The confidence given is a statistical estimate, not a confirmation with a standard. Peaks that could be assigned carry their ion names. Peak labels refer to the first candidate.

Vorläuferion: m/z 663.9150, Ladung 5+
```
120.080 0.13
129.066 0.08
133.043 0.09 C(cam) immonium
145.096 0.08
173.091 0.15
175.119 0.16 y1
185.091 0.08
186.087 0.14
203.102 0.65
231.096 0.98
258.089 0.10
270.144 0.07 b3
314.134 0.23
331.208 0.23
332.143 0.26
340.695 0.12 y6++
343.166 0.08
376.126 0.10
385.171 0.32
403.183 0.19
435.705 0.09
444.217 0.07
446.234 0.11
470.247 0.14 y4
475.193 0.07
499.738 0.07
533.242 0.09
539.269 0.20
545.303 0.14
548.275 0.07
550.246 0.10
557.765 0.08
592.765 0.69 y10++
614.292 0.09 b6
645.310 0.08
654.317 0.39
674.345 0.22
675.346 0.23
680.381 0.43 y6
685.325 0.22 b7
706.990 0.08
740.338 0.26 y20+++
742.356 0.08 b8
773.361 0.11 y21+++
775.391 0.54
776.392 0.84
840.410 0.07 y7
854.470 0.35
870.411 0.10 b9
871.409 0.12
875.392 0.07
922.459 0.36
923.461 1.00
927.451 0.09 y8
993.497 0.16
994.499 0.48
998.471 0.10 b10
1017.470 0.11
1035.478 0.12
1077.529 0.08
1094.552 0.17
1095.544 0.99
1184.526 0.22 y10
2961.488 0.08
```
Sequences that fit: {"TPATGWAGQQVTSGSHHLESVPC[Carbamidomethyl]SC[Carbamidomethyl]PIAHSR": 0.90}
PTMs: carbamidomethylation on C23 and carbamidomethylation on C25; Elemental formula: C139H215N45O46S2; Monoisotopic mass: 3314.5309 Da; Mass error: +2.3 ppm; Share of listed intensity explained: 21%; Cleavages seen: 13 of 30; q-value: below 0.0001; Protein's organism: Caenorhabditis elegans; Neutral mass: 3314.539 Da; Order not shown by the fragments: T1-A3, T4-W6, T12-V21, P22-C23, P26-I27, A28-S30

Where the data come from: Species of origin: Caenorhabditis elegans. Sample details: material: embryos; treatment: heat stress (26 °C); extract: GFP-Trap immunoprecipitation. Enzymatic digestion was performed using trypsin. Spectra were acquired by HCD fragmentation; the instrument was Orbitrap Exploris 480.